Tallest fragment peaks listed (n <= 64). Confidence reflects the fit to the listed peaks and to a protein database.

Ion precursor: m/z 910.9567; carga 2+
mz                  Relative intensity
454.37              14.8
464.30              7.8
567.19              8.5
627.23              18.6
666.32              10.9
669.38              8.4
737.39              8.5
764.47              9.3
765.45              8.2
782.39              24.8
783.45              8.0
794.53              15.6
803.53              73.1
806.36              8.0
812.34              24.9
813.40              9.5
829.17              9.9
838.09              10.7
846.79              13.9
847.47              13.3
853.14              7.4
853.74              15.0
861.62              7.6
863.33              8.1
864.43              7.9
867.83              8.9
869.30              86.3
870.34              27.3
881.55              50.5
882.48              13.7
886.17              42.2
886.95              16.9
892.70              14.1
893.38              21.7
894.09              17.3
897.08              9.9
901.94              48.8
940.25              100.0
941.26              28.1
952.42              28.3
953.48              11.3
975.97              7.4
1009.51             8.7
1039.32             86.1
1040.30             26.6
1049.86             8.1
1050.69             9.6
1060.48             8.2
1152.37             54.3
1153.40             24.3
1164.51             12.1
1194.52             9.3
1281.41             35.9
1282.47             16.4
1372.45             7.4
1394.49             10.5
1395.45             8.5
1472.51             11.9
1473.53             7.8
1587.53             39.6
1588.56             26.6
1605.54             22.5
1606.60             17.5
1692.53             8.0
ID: KSPNLEIVAGGQYDDSK 99%
Modifications: none
Explained intensity: 75%
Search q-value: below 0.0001
Protein match: Multifunctional fusion protein (BEMITA_LOCUS764, A0A7S5HGP2)
Protein positions: 413-429
Peak identities:
- 464.30: y4
- 627.23: y5
- 669.38: b6
- 764.47: b7-H2O
- 782.39: b7
- 783.45: b7 isotope
- 803.53: y15++
- 812.34: y7
- 813.40: y7 isotope
- 846.79: y16++
- 863.33: b8-H2O
- 869.30: y8
- 870.34: y8 isotope
- 881.55: b8
- 882.48: b8 isotope
- 901.94: precursor-H2O++
- 940.25: y9
- 941.26: y9 isotope
- 952.42: b9
- 953.48: b9 isotope
- 1009.51: b10
- 1039.32: y10
- 1040.30: y10 isotope
- 1152.37: y11
- 1153.40: y11 isotope
- 1194.52: b12
- 1281.41: y12
- 1282.47: y12 isotope
- 1394.49: y13
- 1395.45: y13 isotope
- 1472.51: b14
- 1473.53: b14 isotope
- 1587.53: b15
- 1588.56: b15 isotope
- 1605.54: y15
- 1606.60: y15 isotope
- 1692.53: y16

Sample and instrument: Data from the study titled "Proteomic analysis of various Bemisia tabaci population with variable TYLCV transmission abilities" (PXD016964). The sample originates from Bemisia tabaci. Recorded for this sample: material: whole adult insects; medium: cotton seedlings. Proteins were subjected to digestion with trypsin. For these measurements the instrument was LTQ Orbitrap Velos. Fragment m/z values are accurate only to about 0.5.